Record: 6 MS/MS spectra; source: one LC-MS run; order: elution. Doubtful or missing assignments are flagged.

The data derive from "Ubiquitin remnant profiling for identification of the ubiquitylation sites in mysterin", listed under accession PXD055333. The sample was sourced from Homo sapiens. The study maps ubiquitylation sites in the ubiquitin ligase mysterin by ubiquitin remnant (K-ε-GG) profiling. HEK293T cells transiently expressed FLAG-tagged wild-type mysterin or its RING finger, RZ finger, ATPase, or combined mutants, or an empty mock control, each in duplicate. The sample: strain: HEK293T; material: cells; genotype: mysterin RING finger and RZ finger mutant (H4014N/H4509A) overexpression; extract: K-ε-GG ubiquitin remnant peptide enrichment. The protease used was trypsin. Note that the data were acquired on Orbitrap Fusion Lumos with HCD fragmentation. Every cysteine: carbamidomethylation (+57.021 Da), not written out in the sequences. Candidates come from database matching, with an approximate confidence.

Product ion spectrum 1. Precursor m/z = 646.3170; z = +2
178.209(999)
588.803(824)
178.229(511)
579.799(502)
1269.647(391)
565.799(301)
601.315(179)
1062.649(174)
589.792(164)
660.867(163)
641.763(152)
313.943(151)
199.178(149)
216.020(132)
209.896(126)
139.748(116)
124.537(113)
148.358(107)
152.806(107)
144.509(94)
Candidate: no reliable match

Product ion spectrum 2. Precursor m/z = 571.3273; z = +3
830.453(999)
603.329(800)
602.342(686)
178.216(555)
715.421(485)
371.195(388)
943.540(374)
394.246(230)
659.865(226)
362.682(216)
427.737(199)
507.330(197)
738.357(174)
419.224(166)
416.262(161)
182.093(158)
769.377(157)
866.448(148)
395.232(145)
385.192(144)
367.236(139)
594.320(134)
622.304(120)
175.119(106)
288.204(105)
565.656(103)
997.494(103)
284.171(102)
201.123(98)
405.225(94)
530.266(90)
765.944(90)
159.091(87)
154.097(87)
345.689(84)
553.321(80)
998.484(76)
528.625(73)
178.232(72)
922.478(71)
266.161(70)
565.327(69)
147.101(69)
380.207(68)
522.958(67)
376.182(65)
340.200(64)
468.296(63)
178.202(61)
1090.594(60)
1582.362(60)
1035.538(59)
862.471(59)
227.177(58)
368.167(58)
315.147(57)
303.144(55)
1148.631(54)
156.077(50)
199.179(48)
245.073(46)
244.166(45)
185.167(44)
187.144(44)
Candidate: not identified

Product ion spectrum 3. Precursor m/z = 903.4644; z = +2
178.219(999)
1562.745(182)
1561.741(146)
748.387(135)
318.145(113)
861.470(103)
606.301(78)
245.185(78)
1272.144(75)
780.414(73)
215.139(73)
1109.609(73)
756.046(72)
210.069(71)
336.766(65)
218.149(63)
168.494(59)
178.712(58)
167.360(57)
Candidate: FSTETTFLVDKYEIL (0.60)
Peak assignments: y2 at 245.19 | b3-H2O at 318.15 | y6 at 780.41 | y7-H2O at 861.47 | b13 at 1561.74 | b13 isotope at 1562.75

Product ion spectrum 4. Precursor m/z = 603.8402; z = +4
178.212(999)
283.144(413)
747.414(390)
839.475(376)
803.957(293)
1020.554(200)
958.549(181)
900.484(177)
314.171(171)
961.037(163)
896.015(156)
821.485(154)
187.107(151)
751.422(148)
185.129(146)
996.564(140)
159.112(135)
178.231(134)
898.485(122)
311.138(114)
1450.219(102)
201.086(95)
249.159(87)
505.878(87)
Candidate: not identified

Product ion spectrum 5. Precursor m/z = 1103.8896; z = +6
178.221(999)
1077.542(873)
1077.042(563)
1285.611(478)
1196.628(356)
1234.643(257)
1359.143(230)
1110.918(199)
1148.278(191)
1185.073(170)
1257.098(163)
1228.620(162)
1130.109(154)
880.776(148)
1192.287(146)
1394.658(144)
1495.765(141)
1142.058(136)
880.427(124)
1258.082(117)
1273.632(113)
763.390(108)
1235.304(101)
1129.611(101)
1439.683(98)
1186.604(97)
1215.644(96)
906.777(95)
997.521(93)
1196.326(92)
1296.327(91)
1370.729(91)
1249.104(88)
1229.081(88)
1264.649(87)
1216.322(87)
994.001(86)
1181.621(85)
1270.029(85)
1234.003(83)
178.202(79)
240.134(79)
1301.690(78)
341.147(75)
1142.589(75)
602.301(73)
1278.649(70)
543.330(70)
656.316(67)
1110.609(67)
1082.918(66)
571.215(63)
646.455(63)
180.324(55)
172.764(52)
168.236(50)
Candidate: unknown

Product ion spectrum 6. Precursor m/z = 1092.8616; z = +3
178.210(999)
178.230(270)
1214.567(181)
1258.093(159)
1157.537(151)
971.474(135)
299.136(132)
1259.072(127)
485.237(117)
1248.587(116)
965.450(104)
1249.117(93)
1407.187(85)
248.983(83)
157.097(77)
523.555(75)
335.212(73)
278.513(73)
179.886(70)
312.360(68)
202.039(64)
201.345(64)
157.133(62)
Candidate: unassigned